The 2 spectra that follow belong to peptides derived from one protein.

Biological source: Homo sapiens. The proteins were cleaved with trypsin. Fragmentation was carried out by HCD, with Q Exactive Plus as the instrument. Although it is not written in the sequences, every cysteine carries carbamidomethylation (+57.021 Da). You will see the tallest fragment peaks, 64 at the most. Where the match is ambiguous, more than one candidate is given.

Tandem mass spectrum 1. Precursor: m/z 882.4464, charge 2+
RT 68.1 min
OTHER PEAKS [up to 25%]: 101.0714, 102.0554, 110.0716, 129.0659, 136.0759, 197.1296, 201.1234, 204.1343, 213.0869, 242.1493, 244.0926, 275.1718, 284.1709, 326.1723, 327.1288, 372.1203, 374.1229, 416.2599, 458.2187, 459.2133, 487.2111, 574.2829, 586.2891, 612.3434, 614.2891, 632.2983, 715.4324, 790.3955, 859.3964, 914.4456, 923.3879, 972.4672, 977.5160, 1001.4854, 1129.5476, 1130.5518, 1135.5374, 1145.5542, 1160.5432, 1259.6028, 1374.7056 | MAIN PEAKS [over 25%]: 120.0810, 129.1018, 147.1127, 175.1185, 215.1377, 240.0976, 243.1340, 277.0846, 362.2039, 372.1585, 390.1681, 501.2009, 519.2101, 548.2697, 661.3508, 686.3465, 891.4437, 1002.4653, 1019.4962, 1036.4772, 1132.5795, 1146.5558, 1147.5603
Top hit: EIM[Oxidation]EILQTELGESAGK
ID confidence: 90%
Annotation:
147.1127,y1
204.1343,y2
275.1718,y3
362.2039,y4
548.2697,y6
661.3508,y7
790.3955,y8
891.4437,y9
1019.4962,y10
1132.5795,y11
1374.7056,y13
243.1340,b2
390.1681,b3
519.2101,b4
632.2983,b5
129.1018,y1-H2O
1001.4854,y10-H2O
1002.4653,y10-NH3
326.1723,b3-CH4SO
372.1585,b3-H2O
501.2009,b4-H2O
614.2891,b5-H2O
102.0554,a1
215.1377,a2
129.0659,int(AG)
242.1493,int(LQ)
277.0846,int(M[Oxidation]E)
101.0714,Imm-Q

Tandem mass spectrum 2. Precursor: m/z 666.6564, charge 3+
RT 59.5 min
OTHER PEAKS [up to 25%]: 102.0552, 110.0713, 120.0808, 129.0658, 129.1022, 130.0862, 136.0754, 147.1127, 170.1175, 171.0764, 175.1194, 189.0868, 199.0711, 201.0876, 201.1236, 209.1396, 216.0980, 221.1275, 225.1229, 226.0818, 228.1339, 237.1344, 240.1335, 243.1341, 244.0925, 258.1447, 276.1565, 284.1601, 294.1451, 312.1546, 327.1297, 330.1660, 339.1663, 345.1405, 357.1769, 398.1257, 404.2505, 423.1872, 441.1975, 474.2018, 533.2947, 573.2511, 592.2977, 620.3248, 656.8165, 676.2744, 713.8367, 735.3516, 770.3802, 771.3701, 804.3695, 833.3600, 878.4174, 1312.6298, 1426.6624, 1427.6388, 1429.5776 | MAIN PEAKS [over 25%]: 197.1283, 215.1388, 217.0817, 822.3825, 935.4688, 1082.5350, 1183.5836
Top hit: EISELNETFLSDSEKEK
ID confidence: 99%
Annotation:
147.1127,y1
276.1565,y2
404.2505,y3
533.2947,y4
620.3248,y5
735.3516,y6
822.3825,y7
935.4688,y8
1082.5350,y9
1183.5836,y10
592.2977,y10++
1312.6298,y11
656.8165,y11++
1426.6624,y12
713.8367,y12++
770.3802,y13++
878.4174,y15++
243.1341,b2
330.1660,b3
129.1022,y1-H2O
130.0862,y1-NH3
258.1447,y2-H2O
804.3695,y7-H2O
225.1229,b2-H2O
312.1546,b3-H2O
441.1975,b4-H2O
102.0552,a1
215.1388,a2
189.0868,int(SE-CO)
199.0711,int(SE-H2O)
201.1236,int(IS)
216.0980,int(NE-CO)
217.0817,int(SE)
226.0818,int(NE-H2O)
228.1339,int(LN)
244.0925,int(NE)
327.1297,int(NET-H2O)
339.1663,int(ELN-H2O)
345.1405,int(NET)
357.1769,int(ELN)
120.0808,Imm-F

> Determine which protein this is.
GRIP and coiled-coil domain-containing protein 2 (GCC2, Q8IWJ2).